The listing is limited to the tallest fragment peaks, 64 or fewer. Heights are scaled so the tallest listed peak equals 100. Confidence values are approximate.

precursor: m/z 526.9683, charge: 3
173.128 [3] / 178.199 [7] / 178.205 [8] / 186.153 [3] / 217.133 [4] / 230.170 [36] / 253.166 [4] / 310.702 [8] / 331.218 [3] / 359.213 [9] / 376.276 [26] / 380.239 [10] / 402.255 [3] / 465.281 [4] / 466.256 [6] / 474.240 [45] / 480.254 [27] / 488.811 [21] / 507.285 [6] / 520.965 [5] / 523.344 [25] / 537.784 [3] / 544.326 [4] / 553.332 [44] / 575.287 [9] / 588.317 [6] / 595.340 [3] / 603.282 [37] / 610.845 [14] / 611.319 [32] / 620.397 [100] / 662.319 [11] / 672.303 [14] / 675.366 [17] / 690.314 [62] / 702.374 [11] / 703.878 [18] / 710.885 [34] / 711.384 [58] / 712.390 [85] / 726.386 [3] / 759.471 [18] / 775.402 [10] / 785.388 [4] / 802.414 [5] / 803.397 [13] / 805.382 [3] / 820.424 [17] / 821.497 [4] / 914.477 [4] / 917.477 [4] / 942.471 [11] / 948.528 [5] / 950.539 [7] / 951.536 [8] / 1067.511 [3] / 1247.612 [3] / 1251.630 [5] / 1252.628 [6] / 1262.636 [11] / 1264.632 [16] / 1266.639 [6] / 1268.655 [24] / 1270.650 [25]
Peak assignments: tag ion 230.170; y3++ 310.702; a1 331.218; b1 359.213; y1 376.276; y4-NH3++ 380.239; b2 474.240; b6++ 480.254; y6++ 488.811; parent-H2O+++ 520.965; y2 523.344; y7-H2O++ 544.326; y7++ 553.332; a3 575.287; b3 603.282; y8++ 610.845; y3 620.397; a4 662.319; b4-H2O 672.303; b4 690.314; y4-NH3 759.471; a5 775.402; b5-H2O 785.388; b5 803.397; b6-NH3 942.471
ID: (+229.16)-EDESIRPFK(+229.16) - 99%
Calculated mass: 1577.8819 Da
Error: +0.7 ppm
Explained intensity: 54%
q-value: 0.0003
Protein match: Epoxide hydrolase 1 (Ephx1, Q9D379)
Organism: Mus musculus
Neutral mass: 1577.883 Da

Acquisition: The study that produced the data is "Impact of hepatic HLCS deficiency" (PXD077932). This sample is of Mus musculus origin. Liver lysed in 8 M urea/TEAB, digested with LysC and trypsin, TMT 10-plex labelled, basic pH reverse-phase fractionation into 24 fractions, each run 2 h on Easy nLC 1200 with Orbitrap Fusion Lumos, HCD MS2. Experimental condition: run type: fraction series; material: liver; genotype: Hlcs floxed; time: 24 h fasted; tmt mix: eGFP-injected control and iCre-injected Hlcs liver knockout; fraction: 15. The digest was prepared with trypsin. MS instrument: Orbitrap Fusion Lumos | fragmentation: HCD.